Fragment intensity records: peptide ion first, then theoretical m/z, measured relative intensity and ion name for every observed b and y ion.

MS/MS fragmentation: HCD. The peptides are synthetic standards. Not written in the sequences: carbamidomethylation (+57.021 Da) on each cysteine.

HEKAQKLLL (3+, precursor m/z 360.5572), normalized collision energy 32
1. (132.1019, 100) <y1>
2. (233.6241, 13) <b4²⁺>
3. (245.1860, 13) <y2>
4. (267.1088, 94) <b2>
5. (297.6534, 2) <b5²⁺>
6. (361.7008, 79) <b6²⁺>
7. (395.2037, 16) <b3>
8. (418.2429, 90) <b7²⁺>
9. (466.2408, 10) <b4>
10. (474.7849, 17) <b8²⁺>
11. (486.3650, 7) <y4>
12. (594.2994, 30) <b5>
13. (722.3944, 12) <b6>
14. (835.4785, 5) <b7>

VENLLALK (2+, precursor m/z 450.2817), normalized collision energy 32
1. (147.1128, 21) <y1>
2. (229.1183, 45) <b2>
3. (260.1969, 23) <y2>
4. (331.2340, 45) <y3>
5. (343.1612, 13) <b3>
6. (444.3181, 34) <y4>
7. (557.4021, 19) <y5>
8. (671.4450, 100) <y6>
9. (800.4876, 72) <y7>

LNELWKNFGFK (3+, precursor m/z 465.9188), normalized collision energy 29
1. (147.1128, 42) <y1>
2. (228.1343, 42) <b2>
3. (357.1768, 49) <b3>
4. (463.7478, 47) <y7²⁺>
5. (520.2898, 30) <y8²⁺>
6. (584.8111, 39) <y9²⁺>
7. (641.8326, 81) <y10²⁺>
8. (740.4090, 71) <y6>
9. (926.4883, 100) <y7>
10. (1039.5724, 29) <y8>

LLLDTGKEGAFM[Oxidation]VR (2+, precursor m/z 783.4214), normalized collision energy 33
1. (175.1190, 18) <y1>
2. (227.1754, 100) <b2>
3. (274.1874, 7) <y2>
4. (340.2595, 7) <b3>
5. (421.2228, 4) <y3>
6. (455.2864, 13) <b4>
7. (477.2473, 7) <y8²⁺>
8. (505.7580, 7) <y9²⁺>
9. (556.2819, 22) <y10²⁺>
10. (568.2912, 8) <y4>
11. (613.3555, 2) <b6>
12. (613.7953, 20) <y11²⁺>
13. (639.3283, 11) <y5>
14. (670.3373, 43) <y12²⁺>
15. (696.3497, 36) <y6>
16. (726.8794, 15) <y13²⁺>
17. (741.4505, 3) <b7>
18. (825.3923, 38) <y7>
19. (870.4931, 8) <b8>
20. (953.4873, 10) <y8>
21. (1010.5088, 24) <y9>
22. (1111.5564, 19) <y10>
23. (1226.5834, 18) <y11>
24. (1339.6675, 11) <y12>

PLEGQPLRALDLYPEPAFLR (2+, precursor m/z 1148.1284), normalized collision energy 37
1. (175.1190, 59) <y1>
2. (211.1441, 19) <b2>
3. (288.2030, 7) <y2>
4. (340.1867, 11) <b3>
5. (397.2082, 7) <b4>
6. (435.2714, 7) <y3>
7. (525.2667, 15) <b5>
8. (595.8300, 7) <b11²⁺>
9. (603.3613, 100) <y5>
10. (622.3195, 4) <b6>
11. (829.4567, 26) <y7>
12. (885.9987, 4) <y15²⁺>
13. (891.5047, 7) <b8>
14. (978.5387, 26) <y17²⁺>
15. (992.5200, 22) <y8>
16. (1105.6040, 85) <y9>
17. (1190.6528, 89) <b11>
18. (1220.6310, 7) <y10>
19. (1303.7368, 7) <b12>
20. (1333.7151, 7) <y11>
21. (1404.7522, 15) <y12>
22. (1466.8002, 19) <b13>
23. (1692.8955, 26) <b15>